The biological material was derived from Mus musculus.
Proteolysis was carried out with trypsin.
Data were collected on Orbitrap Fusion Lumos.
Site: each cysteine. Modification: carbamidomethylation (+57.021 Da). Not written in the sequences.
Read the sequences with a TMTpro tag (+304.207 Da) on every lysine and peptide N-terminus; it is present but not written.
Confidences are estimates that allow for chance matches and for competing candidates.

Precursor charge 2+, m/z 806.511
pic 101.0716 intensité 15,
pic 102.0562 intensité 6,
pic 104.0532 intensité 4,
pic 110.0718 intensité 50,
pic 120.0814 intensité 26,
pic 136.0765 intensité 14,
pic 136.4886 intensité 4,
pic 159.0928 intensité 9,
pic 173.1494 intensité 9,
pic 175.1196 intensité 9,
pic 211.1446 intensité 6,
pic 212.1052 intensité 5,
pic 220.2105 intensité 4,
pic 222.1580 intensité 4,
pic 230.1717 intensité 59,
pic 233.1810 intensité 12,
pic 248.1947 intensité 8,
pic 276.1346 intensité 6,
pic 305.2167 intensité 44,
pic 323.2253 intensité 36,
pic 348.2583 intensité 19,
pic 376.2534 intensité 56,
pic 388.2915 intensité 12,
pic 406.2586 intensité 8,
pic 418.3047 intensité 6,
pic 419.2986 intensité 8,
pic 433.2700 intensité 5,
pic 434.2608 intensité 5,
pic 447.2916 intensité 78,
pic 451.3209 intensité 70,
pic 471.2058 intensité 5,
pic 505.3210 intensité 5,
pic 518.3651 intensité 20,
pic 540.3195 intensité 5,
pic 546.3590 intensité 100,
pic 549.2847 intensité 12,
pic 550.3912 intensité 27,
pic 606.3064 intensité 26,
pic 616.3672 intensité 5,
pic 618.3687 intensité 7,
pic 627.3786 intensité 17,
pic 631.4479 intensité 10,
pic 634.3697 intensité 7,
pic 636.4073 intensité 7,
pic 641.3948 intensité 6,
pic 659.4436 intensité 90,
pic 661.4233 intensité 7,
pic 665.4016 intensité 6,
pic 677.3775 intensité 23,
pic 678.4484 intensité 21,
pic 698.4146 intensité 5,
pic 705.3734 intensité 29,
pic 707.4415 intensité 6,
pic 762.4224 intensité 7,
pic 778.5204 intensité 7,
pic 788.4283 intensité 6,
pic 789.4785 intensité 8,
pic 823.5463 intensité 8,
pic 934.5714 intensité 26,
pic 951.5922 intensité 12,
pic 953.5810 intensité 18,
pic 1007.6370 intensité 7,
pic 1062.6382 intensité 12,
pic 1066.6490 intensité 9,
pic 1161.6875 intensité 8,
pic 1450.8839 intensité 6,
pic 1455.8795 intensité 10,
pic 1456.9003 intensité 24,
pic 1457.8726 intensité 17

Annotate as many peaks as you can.
451.3209 y1, 550.3912 y2, 678.4484 y3, 953.5810 y5, 376.2534 b1, 447.2916 b2, 546.3590 b3, 659.4436 b4, 934.5714 b6, 1062.6382 b7, 1161.6875 b8, 661.4233 y3-NH3, 789.4785 y4-NH3, 348.2583 a1, 419.2986 a2, 518.3651 a3, 631.4479 a4, 276.1346 int. FQ, 101.0716 imm Q, 120.0814 imm F, 305.2167 cleaved tag

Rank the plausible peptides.
AAVLFQQVK
Match probability: 0.99
Alternative assignments: -

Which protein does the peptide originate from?
WD repeat-containing protein 7 (Wdr7, Q920I9), residues 739 to 747.